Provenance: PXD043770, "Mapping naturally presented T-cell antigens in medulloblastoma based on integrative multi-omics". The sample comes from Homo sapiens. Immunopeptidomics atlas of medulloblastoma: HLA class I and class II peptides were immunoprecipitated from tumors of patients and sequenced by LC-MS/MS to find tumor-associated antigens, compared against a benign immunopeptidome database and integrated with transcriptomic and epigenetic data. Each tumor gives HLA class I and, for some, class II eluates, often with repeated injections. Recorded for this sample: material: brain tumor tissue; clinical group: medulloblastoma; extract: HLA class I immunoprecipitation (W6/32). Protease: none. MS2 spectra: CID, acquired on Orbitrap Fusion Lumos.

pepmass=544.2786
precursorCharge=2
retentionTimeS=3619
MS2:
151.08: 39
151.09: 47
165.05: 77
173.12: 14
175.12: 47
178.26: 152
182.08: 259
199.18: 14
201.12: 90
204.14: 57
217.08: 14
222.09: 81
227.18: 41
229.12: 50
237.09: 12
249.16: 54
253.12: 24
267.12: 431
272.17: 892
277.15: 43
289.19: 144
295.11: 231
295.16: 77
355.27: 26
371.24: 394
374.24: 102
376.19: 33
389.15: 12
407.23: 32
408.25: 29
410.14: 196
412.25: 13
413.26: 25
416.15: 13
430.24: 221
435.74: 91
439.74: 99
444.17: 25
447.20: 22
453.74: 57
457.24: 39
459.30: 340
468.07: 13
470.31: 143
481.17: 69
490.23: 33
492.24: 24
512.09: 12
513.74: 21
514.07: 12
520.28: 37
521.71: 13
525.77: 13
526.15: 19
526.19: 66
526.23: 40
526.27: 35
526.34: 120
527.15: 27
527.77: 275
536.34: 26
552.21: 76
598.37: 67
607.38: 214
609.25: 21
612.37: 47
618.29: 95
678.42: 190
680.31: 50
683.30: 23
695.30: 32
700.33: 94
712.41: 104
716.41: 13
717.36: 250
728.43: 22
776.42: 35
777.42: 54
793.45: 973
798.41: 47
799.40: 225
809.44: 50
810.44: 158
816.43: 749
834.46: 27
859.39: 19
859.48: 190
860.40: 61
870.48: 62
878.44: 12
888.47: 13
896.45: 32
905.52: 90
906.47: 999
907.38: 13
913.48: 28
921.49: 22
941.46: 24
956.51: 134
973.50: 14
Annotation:
y1 182.08
a2 267.12
y2-H2O 277.15
b2 295.11
y2 295.16
internal KLL 355.27
y3 408.25
b3 410.14
b8^2+ 453.74
b4 481.17
y4 536.34
b5 552.21
y5 607.38
y6 678.42
b6 680.31
y7-NH3 776.42
y7 793.45
b8-H2O 888.47
b8 906.47
y8 956.51
Peptide call: MYDAAKLLY
Estimated probability: 99%
Not ruled out: none found
Mods: none; Molecular formula: C51H78N10O14S; Mass error: +0.6 ppm; Explained intensity: 38%; Bond coverage: 8 of 8; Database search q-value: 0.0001; Organism: Homo sapiens; Stretches of unproven order: none